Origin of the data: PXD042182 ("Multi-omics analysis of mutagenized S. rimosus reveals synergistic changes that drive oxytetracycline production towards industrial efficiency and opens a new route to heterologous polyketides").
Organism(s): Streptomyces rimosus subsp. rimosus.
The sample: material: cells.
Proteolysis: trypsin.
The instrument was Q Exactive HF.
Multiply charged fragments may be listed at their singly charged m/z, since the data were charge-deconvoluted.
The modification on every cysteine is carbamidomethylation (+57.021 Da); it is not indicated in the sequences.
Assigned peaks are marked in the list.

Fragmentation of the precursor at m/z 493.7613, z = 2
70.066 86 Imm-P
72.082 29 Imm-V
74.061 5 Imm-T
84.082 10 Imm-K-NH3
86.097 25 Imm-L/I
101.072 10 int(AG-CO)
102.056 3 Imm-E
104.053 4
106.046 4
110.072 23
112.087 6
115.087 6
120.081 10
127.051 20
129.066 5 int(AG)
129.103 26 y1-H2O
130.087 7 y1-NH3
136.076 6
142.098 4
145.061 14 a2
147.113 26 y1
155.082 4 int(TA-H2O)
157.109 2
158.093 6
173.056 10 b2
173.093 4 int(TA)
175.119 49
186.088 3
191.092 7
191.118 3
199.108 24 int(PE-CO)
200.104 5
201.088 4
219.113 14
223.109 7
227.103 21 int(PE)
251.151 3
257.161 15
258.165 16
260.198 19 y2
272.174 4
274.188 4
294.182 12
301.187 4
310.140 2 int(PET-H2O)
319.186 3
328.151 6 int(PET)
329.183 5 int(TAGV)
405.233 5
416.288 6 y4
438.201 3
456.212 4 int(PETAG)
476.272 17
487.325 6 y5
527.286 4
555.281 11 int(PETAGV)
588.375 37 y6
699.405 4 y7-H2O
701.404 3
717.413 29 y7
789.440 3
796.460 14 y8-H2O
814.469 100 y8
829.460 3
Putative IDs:
* GDPETAGVLK [99%]
Calculated monoisotopic mass: 985.5080 Da
Explained intensity: 66%
Bond coverage: 7 of 9
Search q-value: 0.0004
Protein match: Thiamine pyrophosphate-containing protein YdaP (ydaP, A0ABY3YWH3)
Observed mass: 985.508 Da